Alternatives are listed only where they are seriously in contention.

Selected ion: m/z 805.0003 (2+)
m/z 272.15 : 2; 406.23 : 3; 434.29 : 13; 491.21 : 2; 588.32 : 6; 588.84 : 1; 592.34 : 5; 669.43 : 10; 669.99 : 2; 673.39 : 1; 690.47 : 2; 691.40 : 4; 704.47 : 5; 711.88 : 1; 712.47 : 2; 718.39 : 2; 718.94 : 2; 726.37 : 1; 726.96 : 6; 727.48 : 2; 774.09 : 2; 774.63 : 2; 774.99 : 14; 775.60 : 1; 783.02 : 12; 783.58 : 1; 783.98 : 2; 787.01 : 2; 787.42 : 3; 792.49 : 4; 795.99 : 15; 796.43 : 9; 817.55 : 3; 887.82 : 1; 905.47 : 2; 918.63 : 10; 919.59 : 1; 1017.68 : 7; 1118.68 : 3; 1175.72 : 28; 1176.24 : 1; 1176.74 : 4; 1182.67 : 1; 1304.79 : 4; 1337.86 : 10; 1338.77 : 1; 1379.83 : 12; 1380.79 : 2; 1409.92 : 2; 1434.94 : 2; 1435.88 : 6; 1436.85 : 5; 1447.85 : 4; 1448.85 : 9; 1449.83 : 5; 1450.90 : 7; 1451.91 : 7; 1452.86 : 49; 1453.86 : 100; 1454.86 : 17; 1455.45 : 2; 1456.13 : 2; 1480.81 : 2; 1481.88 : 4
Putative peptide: (tmtpro)-EGTVTLK(tmtpro)PR
Posterior probability: 99%
Mods: a TMTpro tag on the N-terminus and a TMTpro tag on K7
Elemental formula: C59[13C]14H127N15[15N]4O20
Matched intensity: 31%
Bond coverage: 8 of 8
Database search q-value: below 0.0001
Source protein: Uncharacterized protein (KY5_5610, A0A291QGE9)
Location: 73-81
Precursor neutral mass: 1607.986 Da
Residues whose order the peaks leave open: none
Labelled peaks:
m/z 272.15 : 2 [y2]; 406.23 : 3 [a1]; 434.29 : 13 [b1]; 491.21 : 2 [b2]; 588.32 : 6 [y8(2+)]; 588.84 : 1 [n/a]; 592.34 : 5 [b3]; 669.43 : 10 [b7(2+)]; 669.99 : 2 [n/a]; 673.39 : 1 [b4-H2O]; 690.47 : 2 [n/a]; 691.40 : 4 [b4]; 704.47 : 5 [y3]; 711.88 : 1 [n/a]; 712.47 : 2 [n/a]; 718.39 : 2 [n/a]; 718.94 : 2 [n/a]; 726.37 : 1 [n/a]; 726.96 : 6 [n/a]; 727.48 : 2 [n/a]; 774.09 : 2 [n/a]; 774.63 : 2 [n/a]; 774.99 : 14 [n/a]; 775.60 : 1 [n/a]; 783.02 : 12 [n/a]; 783.58 : 1 [n/a]; 783.98 : 2 [n/a]; 787.01 : 2 [n/a]; 787.42 : 3 [n/a]; 792.49 : 4 [b5]; 795.99 : 15 [p-H2O(2+)]; 796.43 : 9 [n/a]; 817.55 : 3 [y4]; 887.82 : 1 [n/a]; 905.47 : 2 [b6]; 918.63 : 10 [y5]; 919.59 : 1 [y5 M+1]; 1017.68 : 7 [y6]; 1118.68 : 3 [y7]; 1175.72 : 28 [y8]; 1176.24 : 1 [n/a]; 1176.74 : 4 [n/a]; 1182.67 : 1 [n/a]; 1304.79 : 4 [n/a]; 1337.86 : 10 [b7]; 1338.77 : 1 [b7 M+1]; 1379.83 : 12 [n/a]; 1380.79 : 2 [n/a]; 1409.92 : 2 [n/a]; 1434.94 : 2 [b8]; 1435.88 : 6 [n/a]; 1436.85 : 5 [n/a]; 1447.85 : 4 [n/a]; 1448.85 : 9 [n/a]; 1449.83 : 5 [n/a]; 1450.90 : 7 [n/a]; 1451.91 : 7 [n/a]; 1452.86 : 49 [n/a]; 1453.86 : 100 [n/a]; 1454.86 : 17 [n/a]; 1455.45 : 2 [n/a]; 1456.13 : 2 [n/a]; 1480.81 : 2 [n/a]; 1481.88 : 4 [n/a]

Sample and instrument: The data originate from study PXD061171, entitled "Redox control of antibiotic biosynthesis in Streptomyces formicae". The analysed material came from Streptomyces formicae. Conditions of this sample: material: whole-cell biomass; medium: SFM agar; time: 5 days growth. The proteins underwent trypsin digestion. The instrument was Orbitrap Eclipse, and the fragmentation method was CID. Low-resolution MS/MS; allow 0.5 m/z on fragment masses.